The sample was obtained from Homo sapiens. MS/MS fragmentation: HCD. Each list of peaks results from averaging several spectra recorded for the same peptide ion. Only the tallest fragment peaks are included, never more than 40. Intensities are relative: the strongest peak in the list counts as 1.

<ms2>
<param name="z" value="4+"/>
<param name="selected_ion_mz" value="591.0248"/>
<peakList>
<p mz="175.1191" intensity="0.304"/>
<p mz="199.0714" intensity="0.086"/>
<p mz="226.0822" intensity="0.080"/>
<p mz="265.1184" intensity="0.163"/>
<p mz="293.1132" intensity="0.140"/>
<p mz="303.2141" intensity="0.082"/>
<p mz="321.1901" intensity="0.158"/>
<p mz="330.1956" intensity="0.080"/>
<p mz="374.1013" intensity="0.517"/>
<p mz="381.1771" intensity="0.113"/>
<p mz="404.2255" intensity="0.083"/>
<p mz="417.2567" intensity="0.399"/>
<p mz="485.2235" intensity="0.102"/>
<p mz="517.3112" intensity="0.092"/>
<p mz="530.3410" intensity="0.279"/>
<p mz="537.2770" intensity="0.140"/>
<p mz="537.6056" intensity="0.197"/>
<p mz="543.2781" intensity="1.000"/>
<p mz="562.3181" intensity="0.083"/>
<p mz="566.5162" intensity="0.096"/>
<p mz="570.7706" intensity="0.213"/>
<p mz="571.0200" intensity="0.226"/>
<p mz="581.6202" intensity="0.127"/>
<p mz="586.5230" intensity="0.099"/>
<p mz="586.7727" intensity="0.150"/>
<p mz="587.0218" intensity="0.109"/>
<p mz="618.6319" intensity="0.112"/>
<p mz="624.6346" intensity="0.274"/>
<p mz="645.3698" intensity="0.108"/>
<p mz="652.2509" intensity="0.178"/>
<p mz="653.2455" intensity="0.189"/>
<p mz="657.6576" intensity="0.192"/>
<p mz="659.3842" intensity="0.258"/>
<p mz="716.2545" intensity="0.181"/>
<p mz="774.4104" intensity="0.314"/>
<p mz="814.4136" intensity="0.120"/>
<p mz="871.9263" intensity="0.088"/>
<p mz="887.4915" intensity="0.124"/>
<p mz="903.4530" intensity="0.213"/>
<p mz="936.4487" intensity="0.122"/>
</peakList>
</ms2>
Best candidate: QDM(+15.99)VEDYRNKYEDEINKR
Probability: 99%
Formula: C98H153N29O37S
Monoisotopic mass: 2360.0703 Da
Intensity explained: 73%
Bond coverage: 11 of 17
Assigned peaks:
175.1191 → y1
226.0822 → b2-H2O
265.1184 → internal-YE-CO
293.1132 → internal-YE
303.2141 → y2
321.1901 → y5-H2O 2+
330.1956 → y5 2+
374.1013 → b3-NH3
417.2567 → y3
530.3410 → y4
543.2781 → y12 3+
562.3181 → internal-YRNK
581.6202 → y13 3+
586.5230 → parent-H2O 4+
586.7727 → parent-NH3 4+
587.0218 → parent-NH3 4+ iso1
624.6346 → y14 3+
657.6576 → y15 3+
659.3842 → y5
716.2545 → b6-H2O
774.4104 → y6
814.4136 → y12 2+
871.9263 → y13 2+
903.4530 → y7
936.4487 → y14 2+